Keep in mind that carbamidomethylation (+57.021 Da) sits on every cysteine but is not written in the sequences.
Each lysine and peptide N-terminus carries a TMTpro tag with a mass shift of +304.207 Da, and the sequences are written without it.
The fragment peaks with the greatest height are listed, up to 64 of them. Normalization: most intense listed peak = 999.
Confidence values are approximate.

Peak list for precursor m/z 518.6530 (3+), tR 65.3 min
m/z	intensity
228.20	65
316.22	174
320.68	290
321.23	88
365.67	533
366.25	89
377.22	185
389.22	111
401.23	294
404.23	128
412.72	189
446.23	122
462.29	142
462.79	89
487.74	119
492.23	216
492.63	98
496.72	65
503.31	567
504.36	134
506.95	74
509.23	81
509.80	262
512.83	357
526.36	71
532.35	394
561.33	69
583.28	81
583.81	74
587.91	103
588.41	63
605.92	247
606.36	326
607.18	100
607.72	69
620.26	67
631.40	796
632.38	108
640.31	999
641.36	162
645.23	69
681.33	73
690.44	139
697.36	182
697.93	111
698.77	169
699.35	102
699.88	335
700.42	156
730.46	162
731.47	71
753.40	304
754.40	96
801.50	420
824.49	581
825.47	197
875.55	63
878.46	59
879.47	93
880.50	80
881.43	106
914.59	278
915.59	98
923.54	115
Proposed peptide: VQVVALHNLTR (secure)
Modified residues: only the fixed ones
Chemical formula: C63[13C]7H121N19[15N]2O18
Calculated mass: 1552.9374 Da
Explained intensity: 60%
From protein: histidine kinase (KY5_3798, A0A291QBD2)
Location: 329-339
Neutral mass: 1552.937 Da
Residues the ladder does not order: L9-T10
Peak annotations:
m/z 320.68: y5^2
m/z 377.22: y6^2
m/z 389.22: y3
m/z 401.23: b5^2
m/z 404.23: b1
m/z 412.72: y7^2
m/z 462.29: y8^2
m/z 503.31: y4
m/z 512.83: precursor-H2O^3
m/z 526.36: b7^2
m/z 532.35: b2
m/z 583.28: b8^2
m/z 631.40: b3
m/z 632.38: b3 M+1
m/z 640.31: y5
m/z 641.36: y5 M+1
m/z 681.33: b10-H2O^2
m/z 690.44: b10^2
m/z 730.46: b4
m/z 731.47: b4 M+1
m/z 753.40: y6
m/z 754.40: y6 M+1
m/z 801.50: b5
m/z 824.49: y7
m/z 825.47: y7 M+1
m/z 914.59: b6
m/z 915.59: b6 M+1
m/z 923.54: y8

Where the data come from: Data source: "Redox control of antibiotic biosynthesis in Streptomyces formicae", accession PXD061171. The sample material stems from Streptomyces formicae. Experimental condition: material: whole-cell biomass; medium: SFM agar; time: 5 days growth. Proteins were cut into peptides with trypsin. Acquisition details: instrument Orbitrap Eclipse, fragmentation CID. MS2 resolution: low (0.5 m/z tolerance).